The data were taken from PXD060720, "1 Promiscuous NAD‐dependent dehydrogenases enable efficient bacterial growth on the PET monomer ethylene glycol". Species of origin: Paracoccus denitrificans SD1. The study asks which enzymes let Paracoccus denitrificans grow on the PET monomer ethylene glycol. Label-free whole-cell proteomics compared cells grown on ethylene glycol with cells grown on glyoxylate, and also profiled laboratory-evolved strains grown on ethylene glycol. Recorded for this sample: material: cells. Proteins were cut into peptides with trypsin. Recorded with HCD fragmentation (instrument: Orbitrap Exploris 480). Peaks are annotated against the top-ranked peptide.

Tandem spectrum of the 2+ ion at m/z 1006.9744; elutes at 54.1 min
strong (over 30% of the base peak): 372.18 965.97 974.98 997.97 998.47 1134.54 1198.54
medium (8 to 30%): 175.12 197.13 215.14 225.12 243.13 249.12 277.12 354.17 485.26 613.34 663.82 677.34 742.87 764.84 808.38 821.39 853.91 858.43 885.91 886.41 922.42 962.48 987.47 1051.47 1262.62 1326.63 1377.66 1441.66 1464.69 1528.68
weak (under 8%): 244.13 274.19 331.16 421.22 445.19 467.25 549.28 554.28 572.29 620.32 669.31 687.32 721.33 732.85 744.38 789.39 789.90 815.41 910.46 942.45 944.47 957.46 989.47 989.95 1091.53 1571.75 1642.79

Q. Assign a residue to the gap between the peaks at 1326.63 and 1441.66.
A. Observed difference: 115.03. Matching residue: aspartate (D). Residue mass: 115.03.

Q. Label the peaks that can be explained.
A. {"175.12": "y1", "215.14": "a2", "225.12": "b2-18", "243.13": "b2", "244.13": "int DK", "249.12": "int FE-28", "274.19": "y2", "277.12": "int FE", "331.16": "int SDK", "354.17": "b3-18", "372.18": "b3", "421.22": "y3", "445.19": "int ELSD", "467.25": "b4-18", "485.26": "b4", "549.28": "y4", "554.28": "b5-18", "572.29": "b5", "613.34": "y6-64", "620.32": "y5", "663.82": "y11^2", "669.31": "b6-18", "677.34": "y6", "687.32": "b6", "721.33": "y12^2", "732.85": "b13^2", "744.38": "y7-64", "764.84": "y13^2", "789.39": "y14-64^2", "789.90": "y14-64^2+i", "808.38": "y7", "815.41": "b7", "821.39": "y14^2", "853.91": "y15-64^2", "858.43": "y8-64", "885.91": "y15^2", "886.41": "y15^2+i", "922.42": "y8", "942.45": "y16^2", "944.47": "b8-18", "962.48": "b8", "974.98": "precursor-64^2", "987.47": "y9-64", "997.97": "precursor-18^2", "998.47": "precursor-17^2", "1051.47": "y9", "1091.53": "b9", "1134.54": "y10-64", "1198.54": "y10", "1326.63": "y11", "1377.66": "y12-64", "1441.66": "y12", "1464.69": "b13", "1528.68": "y13"}

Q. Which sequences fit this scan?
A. EIELSDKFENMGAQM(+15.99)VR (prob. 0.99)

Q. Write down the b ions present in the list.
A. b2, b3, b4, b5, b6, b7, b8, b9 and b13.

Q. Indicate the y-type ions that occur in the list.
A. y1, y2, y3, y4, y5, y6, y7, y8, y9, y10, y11, y12, y13, y14, y15 and y16.

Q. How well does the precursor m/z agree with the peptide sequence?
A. From the calculated m/z, 1006.9744, an error of 0.0 ppm follows.